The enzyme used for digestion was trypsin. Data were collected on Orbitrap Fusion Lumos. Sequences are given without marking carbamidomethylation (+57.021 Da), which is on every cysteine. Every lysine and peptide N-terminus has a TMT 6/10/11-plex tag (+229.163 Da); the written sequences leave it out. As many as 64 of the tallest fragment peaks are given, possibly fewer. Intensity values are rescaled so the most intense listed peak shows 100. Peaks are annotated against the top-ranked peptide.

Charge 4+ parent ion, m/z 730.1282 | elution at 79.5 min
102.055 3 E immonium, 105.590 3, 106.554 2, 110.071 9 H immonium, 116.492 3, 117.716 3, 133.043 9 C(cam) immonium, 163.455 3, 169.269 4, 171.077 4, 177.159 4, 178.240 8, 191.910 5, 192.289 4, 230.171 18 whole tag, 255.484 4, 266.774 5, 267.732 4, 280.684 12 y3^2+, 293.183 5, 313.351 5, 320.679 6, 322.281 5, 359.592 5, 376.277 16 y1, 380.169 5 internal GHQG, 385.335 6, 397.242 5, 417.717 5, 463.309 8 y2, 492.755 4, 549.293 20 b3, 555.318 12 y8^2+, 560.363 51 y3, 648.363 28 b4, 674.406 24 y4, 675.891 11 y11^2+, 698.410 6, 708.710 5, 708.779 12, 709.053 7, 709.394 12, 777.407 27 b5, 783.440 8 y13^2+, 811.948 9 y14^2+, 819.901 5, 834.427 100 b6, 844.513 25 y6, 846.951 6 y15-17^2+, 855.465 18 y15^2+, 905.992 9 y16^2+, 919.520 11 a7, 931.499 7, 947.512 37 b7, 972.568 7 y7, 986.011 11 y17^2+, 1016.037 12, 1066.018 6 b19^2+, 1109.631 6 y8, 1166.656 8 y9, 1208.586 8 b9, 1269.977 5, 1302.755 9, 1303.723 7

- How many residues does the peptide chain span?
  Peptide length = 24 residues.

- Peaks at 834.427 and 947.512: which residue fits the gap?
  A difference of 113.085 is observed; it matches leucine or isoleucine (L/I), residue mass 113.084.

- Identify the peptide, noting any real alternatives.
    MSTVEGICTSGSQAIGHQGINPSK | 99%

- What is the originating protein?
  Complement C5 (C5, A0ABI7X0N2), residues 860 to 883.

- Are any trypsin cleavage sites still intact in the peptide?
  It has none.